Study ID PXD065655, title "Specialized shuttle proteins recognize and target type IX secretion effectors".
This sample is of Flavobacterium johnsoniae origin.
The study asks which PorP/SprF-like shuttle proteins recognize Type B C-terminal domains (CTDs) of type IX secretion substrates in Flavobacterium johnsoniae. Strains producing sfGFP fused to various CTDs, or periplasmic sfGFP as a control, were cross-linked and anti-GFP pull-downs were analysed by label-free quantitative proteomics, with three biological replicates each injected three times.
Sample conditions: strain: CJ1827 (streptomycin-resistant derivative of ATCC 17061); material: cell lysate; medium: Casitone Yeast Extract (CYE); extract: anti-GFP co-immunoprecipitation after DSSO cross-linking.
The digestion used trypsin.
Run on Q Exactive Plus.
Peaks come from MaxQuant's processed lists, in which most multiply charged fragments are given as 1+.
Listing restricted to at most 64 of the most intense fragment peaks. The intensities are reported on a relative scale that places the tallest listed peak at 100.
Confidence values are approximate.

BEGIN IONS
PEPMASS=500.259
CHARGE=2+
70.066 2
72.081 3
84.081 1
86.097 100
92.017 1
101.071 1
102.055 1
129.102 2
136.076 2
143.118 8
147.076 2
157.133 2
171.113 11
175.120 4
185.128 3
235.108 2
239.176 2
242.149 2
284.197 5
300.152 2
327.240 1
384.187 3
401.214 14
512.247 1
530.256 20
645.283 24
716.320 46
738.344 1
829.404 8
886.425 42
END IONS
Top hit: IGIADEPER - near certain, 99%
Mods: none
Formula: C42H70N12O16
Calculated monoisotopic mass: 998.5033 Da
Intensity explained: 94%
Cleavages seen: 7 of 8
Protein match: Hypothetical lipoprotein (Fjoh_0248, A5FND4)
Position in protein: 89-97
Precursor neutral mass: 998.503 Da
Order taken from the database: P7-E8
Peak identities:
ion	m/z
y1 +R	175.120
y3 +PE	401.214
y4 +E	530.256
y5 +D	645.283
y6 +A	716.320
y7 +I	829.404
y8 +G	886.425
b2 +IG	171.113
b3 +I	284.197
y3-NH3	384.187
y4-H2O	512.247
a2	143.118
internal-IA-CO	157.133
internal-IA	185.128
internal-GIA	242.149
internal-IAD	300.152
immonium P	70.066
immonium L/I	86.097
immonium E	102.055